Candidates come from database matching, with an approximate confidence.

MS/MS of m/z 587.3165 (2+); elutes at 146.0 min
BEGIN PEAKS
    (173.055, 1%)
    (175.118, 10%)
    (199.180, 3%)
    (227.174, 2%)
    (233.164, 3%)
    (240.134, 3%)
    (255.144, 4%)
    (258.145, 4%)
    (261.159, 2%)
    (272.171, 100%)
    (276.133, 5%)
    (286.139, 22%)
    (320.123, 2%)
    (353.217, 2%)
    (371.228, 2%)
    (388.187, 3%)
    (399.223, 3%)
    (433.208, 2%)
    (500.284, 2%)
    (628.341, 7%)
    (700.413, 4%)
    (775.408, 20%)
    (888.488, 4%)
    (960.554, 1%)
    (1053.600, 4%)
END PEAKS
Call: GDLLFQIDPR (very high, 99%)
Modified residues: none
Chemical formula: C53H84N14O16
Monoisotopic mass: 1172.6190 Da
Precursor error: -0.4 ppm
Intensity explained: 91%
Backbone bonds with an ion: 7 of 9
Precursor neutral mass: 1172.618 Da
Order not shown by the fragments: G1-D2, I7-D8
Peaks accounted for:
- b(2)+, 173.06
- y(1)+, 175.12
- internal LL-CO, 199.18
- internal LL, 227.17
- internal LF-CO, 233.16
- y(2)-NH3+, 255.14
- a(3)+, 258.15
- internal LF, 261.16
- y(2)+, 272.17
- internal FQ, 276.13
- b(3)+, 286.14
- a(4)+, 371.23
- b(4)+, 399.22
- y(4)+, 500.28
- y(5)+, 628.34
- y(6)+, 775.41
- y(7)+, 888.49

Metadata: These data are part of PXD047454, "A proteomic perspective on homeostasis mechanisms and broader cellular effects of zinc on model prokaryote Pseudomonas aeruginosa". The sample originates from Pseudomonas aeruginosa PAO1. Sample details: material: cells; medium: M9 minimal medium; time: 16 h (mid-log phase). The digest was prepared with trypsin. Acquisition was done on Q Exactive.